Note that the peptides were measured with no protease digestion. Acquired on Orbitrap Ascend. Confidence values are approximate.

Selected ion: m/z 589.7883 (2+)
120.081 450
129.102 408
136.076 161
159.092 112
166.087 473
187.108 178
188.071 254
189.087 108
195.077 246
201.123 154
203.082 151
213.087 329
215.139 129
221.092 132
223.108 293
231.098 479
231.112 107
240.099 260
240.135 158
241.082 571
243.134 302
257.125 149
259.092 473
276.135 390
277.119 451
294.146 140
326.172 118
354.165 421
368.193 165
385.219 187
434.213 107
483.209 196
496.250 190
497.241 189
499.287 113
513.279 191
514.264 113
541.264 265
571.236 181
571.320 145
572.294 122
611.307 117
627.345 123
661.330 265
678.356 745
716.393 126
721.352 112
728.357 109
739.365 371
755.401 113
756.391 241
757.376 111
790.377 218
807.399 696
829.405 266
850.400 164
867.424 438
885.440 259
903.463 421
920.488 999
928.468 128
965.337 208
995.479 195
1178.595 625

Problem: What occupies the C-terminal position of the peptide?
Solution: F (phenylalanine).

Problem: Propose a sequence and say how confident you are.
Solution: EELEKQQQF (0.99)

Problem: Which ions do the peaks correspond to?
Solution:
* 120.081 = imm F
* 166.087 = y1
* 215.139 = internal-EL-CO
* 231.098 = a2
* 241.082 = b2-H2O
* 243.134 = internal-EL
* 257.125 = internal-QQ
* 259.092 = b2
* 276.135 = y2-H2O
* 277.119 = y2-NH3
* 294.146 = y2
* 354.165 = b3-H2O
* 385.219 = internal-KQQ
* 434.213 = b7-H2O(2+)
* 483.209 = b4-H2O
* 499.287 = internal-LEKQ
* 513.279 = internal-KQQQ
* 514.264 = internal-EKQQ
* 611.307 = b5-H2O
* 661.330 = y5-NH3
* 678.356 = y5
* 739.365 = b6-H2O
* 757.376 = b6
* 790.377 = y6-NH3
* 807.399 = y6
* 867.424 = b7-H2O
* 885.440 = b7
* 903.463 = y7-NH3
* 920.488 = y7
* 995.479 = b8-H2O